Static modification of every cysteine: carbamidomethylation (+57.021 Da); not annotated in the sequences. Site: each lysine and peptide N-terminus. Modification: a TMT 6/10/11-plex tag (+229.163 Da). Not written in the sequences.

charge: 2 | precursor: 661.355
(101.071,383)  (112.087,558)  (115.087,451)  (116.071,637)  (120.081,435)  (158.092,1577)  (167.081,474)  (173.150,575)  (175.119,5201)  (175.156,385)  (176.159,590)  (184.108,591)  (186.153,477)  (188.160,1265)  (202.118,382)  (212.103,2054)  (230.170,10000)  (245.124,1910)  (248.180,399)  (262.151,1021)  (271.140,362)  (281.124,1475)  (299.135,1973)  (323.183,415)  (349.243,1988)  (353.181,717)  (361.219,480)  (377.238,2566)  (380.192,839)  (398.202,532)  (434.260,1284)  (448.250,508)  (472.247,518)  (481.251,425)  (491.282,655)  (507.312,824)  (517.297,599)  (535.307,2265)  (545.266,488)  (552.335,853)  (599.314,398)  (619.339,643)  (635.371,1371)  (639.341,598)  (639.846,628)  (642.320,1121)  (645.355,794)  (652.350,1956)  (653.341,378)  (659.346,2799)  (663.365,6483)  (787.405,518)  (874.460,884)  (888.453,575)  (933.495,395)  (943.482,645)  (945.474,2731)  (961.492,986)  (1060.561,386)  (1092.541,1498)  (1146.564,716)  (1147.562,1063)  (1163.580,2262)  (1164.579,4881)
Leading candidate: FGTQPNSVSR
Confidence: very high, 99%
Runners-up: n/a
Modifications: only the fixed ones
Bonds covered: 8 of 9
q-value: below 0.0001
From protein: FYN-binding protein 1 (Fyb1, O35601)
Taxon: Mus musculus
Precursor neutral mass: 1320.695 Da
Peak annotations: tag ion (230.17), b(4)+ (663.37), y(1)+ (175.12), y(6)+ (659.35), y(9)+ (945.47), b(1)+ (377.24), b(3)+ (535.31), int PN (212.10), a(1)+ (349.24), int PNS (299.14), p-H2O++ (652.35), y(2)-NH3+ (245.12), y(1)-NH3+ (158.09), int PNS-H2O (281.12), a(4)+ (635.37), b(2)+ (434.26), y(6)-NH3+ (642.32), y(2)+ (262.15), b(7)+ (961.49), b(6)+ (874.46), a(3)+ (507.31), b(4)-H2O+ (645.36), b(7)-H2O+ (943.48), b(3)-H2O+ (517.30), int PN-CO (184.11), y(8)+ (888.45), immonium R-NH3 (112.09), int PNSV (398.20), y(7)+ (787.41), y(4)+ (448.25), y(5)-NH3+ (545.27), y(3)+ (361.22), immonium F (120.08), a(7)+ (933.50), b(8)+ (1060.56), immonium Q (101.07)

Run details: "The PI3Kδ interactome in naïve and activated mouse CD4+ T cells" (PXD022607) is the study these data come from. Species of origin: Mus musculus. Sample details: material: CD4+ T cell blasts; extract: streptavidin affinity purification; mixed: p110δ-AviTag vs control pull-down, unstimulated vs TCR-stimulated. The proteins had been digested by trypsin. Instrument and fragmentation method: Q Exactive Plus, HCD.